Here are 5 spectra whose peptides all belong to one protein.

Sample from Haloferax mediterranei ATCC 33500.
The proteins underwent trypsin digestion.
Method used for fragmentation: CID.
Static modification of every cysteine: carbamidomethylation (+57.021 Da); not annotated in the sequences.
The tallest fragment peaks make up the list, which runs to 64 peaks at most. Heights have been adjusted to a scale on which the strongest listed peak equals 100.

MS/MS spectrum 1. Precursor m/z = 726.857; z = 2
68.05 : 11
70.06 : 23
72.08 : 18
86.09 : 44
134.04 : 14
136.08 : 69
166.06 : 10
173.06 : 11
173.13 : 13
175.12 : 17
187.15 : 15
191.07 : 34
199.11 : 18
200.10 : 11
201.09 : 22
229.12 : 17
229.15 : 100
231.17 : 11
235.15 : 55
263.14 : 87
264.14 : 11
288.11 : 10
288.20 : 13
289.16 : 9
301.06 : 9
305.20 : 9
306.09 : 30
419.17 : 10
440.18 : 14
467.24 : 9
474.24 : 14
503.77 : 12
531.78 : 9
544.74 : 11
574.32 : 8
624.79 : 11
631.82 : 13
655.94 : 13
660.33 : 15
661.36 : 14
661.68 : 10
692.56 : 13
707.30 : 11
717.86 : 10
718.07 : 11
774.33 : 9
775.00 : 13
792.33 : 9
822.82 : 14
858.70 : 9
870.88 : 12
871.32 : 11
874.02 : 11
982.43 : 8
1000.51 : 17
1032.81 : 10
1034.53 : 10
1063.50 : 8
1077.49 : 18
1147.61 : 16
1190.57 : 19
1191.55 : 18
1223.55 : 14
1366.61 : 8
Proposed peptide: YVLERPFELDGD - confident, 99%
Annotation:
mz,ion
134.04,y1
191.07,y2
306.09,y3
419.17,y4
792.33,y7
1077.49,y9
1190.57,y10
263.14,b2
661.36,b5
1034.53,b8
1147.61,b9
574.32,b9++
631.82,b10++
660.33,b11++
173.06,y2-H2O
774.33,y7-H2O
235.15,a2
717.86,parent-H2O++
229.12,internal-LD
70.06,immonium P
72.08,immonium V
86.09,immonium L/I
136.08,immonium Y

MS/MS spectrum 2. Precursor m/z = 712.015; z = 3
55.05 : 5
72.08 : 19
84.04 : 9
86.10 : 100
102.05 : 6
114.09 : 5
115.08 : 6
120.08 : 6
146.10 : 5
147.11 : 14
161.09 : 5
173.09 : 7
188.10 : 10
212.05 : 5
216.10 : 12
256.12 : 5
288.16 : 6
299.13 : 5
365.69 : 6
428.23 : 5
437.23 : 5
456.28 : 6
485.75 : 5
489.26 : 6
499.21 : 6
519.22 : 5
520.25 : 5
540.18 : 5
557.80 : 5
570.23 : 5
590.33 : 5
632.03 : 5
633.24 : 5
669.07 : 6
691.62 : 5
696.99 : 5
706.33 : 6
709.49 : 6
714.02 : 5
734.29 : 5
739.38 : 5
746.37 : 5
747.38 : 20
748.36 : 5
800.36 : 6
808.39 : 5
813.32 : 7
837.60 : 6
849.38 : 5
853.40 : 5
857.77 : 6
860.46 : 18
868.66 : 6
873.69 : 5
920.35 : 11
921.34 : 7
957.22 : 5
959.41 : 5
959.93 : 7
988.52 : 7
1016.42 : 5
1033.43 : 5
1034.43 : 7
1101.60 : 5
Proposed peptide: TATEDDTDAILQIAQQSWK - confident, 99%
Annotation:
mz,ion
147.11,y1
747.38,y6
860.46,y7
988.52,y8
1101.60,y9
173.09,b2
633.24,b6
734.29,b7
920.35,b9
1033.43,b10
256.12,b3-H2O
706.33,parent-NH3+++
216.10,internal-QS
84.04,immonium E-H2O
86.10,immonium L/I
1034.43,b10 M+1

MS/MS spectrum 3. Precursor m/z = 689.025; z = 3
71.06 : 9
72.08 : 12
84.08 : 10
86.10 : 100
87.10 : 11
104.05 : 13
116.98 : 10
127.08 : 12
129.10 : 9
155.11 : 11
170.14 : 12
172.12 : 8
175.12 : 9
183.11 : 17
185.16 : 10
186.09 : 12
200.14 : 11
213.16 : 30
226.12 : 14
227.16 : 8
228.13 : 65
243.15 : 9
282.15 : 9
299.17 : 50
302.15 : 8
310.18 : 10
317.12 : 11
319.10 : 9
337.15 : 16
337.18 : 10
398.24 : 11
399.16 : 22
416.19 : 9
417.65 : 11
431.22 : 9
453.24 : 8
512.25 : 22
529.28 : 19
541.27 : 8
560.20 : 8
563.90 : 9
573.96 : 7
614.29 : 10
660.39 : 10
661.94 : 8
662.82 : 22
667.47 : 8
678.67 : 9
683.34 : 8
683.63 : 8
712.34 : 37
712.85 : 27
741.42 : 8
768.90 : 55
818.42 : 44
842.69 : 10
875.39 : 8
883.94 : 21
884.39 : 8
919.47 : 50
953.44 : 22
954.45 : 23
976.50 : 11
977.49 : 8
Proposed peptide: INAMVLVENKPGNAFYER - confident, 99%
Annotation:
mz,ion
175.12,y1
614.29,y4
953.44,y8
541.27,y9++
662.82,y11++
712.34,y12++
768.90,y13++
818.42,y14++
883.94,y15++
919.47,y16++
976.50,y17++
228.13,b2
299.17,b3
529.28,b5
741.42,b7
282.15,b3-NH3
512.25,b5-NH3
200.14,a2
683.34,parent-NH3+++
185.16,internal-VL-CO
186.09,internal-NA
213.16,internal-VL
243.15,internal-NK
302.15,internal-AMV
416.19,internal-NAMV
72.08,immonium V
84.08,immonium K-NH3
86.10,immonium L/I
104.05,immonium M
87.10,immonium L/I M+1
954.45,y8 M+1

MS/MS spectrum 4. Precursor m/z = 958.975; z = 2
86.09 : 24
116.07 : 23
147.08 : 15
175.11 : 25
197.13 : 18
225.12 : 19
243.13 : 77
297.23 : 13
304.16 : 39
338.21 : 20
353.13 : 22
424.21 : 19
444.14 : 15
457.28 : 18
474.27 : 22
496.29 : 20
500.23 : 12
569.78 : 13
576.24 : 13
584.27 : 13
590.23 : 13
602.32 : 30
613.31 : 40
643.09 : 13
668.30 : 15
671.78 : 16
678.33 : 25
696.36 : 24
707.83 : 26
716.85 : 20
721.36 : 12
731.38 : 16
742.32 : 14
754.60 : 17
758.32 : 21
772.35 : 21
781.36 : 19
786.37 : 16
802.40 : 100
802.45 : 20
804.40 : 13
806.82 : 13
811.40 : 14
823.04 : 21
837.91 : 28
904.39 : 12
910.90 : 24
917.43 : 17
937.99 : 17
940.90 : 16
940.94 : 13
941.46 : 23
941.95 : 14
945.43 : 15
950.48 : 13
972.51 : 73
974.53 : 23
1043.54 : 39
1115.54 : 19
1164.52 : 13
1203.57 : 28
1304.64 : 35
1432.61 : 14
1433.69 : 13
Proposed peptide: ELLEQTCAGLAEQGIER - confident, 99%
Annotation:
mz,ion
304.16,y2
474.27,y4
602.32,y5
731.38,y6
802.40,y7
972.51,y9
1043.54,y10
1203.57,y11
1304.64,y12
716.85,y13++
781.36,y14++
837.91,y15++
243.13,b2
613.31,b5
945.43,b8
1115.54,b10
707.83,y13-H2O++
772.35,y14-H2O++
225.12,b2-H2O
338.21,b3-H2O
696.36,b6-H2O
917.43,a8
950.48,parent-NH3++
86.09,immonium L/I

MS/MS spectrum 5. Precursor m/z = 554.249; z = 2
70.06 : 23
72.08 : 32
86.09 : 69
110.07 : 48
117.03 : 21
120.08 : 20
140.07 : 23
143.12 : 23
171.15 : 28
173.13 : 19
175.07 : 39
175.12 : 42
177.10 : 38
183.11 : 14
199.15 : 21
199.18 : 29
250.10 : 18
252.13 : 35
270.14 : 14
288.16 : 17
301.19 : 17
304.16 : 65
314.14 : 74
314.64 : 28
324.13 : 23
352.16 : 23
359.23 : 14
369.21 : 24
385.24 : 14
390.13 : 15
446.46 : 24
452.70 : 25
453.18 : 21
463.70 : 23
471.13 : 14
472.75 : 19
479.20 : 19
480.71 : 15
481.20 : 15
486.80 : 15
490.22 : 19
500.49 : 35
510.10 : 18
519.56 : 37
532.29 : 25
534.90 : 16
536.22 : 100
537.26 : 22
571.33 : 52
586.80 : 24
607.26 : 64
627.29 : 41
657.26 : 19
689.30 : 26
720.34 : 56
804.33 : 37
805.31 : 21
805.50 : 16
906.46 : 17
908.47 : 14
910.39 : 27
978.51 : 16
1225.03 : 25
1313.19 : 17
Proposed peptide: FGFEHADER - confident, 99%
Annotation:
mz,ion
175.12,y1
304.16,y2
490.22,y4
627.29,y5
314.14,y5++
480.71,y8++
352.16,b3
481.20,b4
689.30,b6
804.33,b7
177.10,a2
324.13,internal-HAD
110.07,immonium H
120.08,immonium F

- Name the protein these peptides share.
  N-acetyltransferase (E6P09_15510, A0A4P8PEE4).

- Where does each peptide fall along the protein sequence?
  TATEDDTDAILQIAQQSWK (32-50), ELLEQTCAGLAEQGIER (129-145), INAMVLVENKPGNAFYER (146-163), FGFEHADER (164-172), YVLERPFELDGD (186-197).

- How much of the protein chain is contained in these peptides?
  They account for 75 of the protein's 197 residues (38%).